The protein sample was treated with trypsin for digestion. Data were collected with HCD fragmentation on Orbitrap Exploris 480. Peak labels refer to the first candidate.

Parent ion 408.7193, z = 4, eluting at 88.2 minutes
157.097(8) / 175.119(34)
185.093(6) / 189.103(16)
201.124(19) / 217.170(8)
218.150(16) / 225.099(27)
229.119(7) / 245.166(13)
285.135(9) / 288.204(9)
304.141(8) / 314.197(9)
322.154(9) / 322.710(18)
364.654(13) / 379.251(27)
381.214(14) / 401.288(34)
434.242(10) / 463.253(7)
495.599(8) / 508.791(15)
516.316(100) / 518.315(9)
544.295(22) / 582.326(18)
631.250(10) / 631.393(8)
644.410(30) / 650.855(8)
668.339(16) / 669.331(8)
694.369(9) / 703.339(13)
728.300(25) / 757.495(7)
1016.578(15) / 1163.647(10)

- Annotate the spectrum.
  * 175.119 = y1
* 288.204 = y2
* 401.288 = y3
* 516.316 = y4
* 644.410 = y5
* 322.710 = y5²⁺
* 757.495 = y6
* 379.251 = y6²⁺
* 1016.578 = y9
* 508.791 = y9²⁺
* 1163.647 = y10
* 582.326 = y10²⁺
* 650.855 = y11²⁺
* 434.242 = y11³⁺
* 694.369 = y12²⁺
* 463.253 = y12³⁺
* 495.599 = y13³⁺
* 314.197 = y5-NH3²⁺
* 157.097 = internal PS-CO
* 185.093 = internal PS
* 201.124 = internal DL-CO
* 225.099 = internal SH
* 229.119 = internal DL
* 285.135 = internal HF
* 304.141 = internal PSH-H2O
* 322.154 = internal PSH

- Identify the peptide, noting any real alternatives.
  FPSHFGSDLKDLLR, high

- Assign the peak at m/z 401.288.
  Assignment for m/z 401.288: y3, i.e. the last 3 residues (LLR), charge 1+.

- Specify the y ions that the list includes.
  y1, y2, y3, y4, y5, y6, y9, y10, y11, y12 and y13.